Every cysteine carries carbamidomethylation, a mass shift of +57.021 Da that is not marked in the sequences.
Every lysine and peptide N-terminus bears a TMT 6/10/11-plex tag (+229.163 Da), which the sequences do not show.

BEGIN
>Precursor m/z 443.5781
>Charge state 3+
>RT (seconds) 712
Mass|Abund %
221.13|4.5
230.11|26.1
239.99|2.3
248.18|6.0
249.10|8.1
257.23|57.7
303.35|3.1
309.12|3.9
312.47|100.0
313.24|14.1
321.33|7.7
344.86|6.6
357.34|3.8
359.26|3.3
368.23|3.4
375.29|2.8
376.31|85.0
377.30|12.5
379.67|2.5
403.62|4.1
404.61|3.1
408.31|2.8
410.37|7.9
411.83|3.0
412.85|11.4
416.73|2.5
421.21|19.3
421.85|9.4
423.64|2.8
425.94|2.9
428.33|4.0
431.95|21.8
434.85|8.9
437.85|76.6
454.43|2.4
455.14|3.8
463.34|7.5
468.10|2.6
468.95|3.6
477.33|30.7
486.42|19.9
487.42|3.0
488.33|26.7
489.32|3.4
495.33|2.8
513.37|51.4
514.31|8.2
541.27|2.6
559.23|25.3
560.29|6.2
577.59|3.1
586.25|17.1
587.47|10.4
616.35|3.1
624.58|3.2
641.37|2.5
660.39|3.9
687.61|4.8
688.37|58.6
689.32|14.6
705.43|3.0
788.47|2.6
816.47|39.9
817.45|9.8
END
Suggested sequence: EEAEQHK
Estimated confidence: very strong, 99%
PTMs: only the fixed ones
Share of listed intensity explained: 59%
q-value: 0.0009
From protein: NF-kappa-B essential modulator (Ikbkg, O88522)
Precursor neutral mass: 1327.712 Da
Order not shown by the fragments: E1-E2
Identified fragments: 376.31: y1; 437.85: parent-H2O+++; 688.37: b4; 257.23: y2++; 513.37: y2; 816.47: b5; 477.33: b6++; 488.33: b2; 559.23: b3; 421.21: y5++; 689.32: b4 isotope; 377.30: y1 isotope; 817.45: b5 isotope; 514.31: y2 isotope; 560.29: b3 isotope; 489.32: b2 isotope; 495.33: y2-H2O; 541.27: b3-H2O; 641.37: y3

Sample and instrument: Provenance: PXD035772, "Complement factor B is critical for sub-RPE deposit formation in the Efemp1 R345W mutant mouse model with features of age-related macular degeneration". The sample derives from Mus musculus. Cleaved with trypsin. Spectra were recorded on Orbitrap Fusion Lumos using CID fragmentation. Fragment m/z values are accurate only to about 0.5.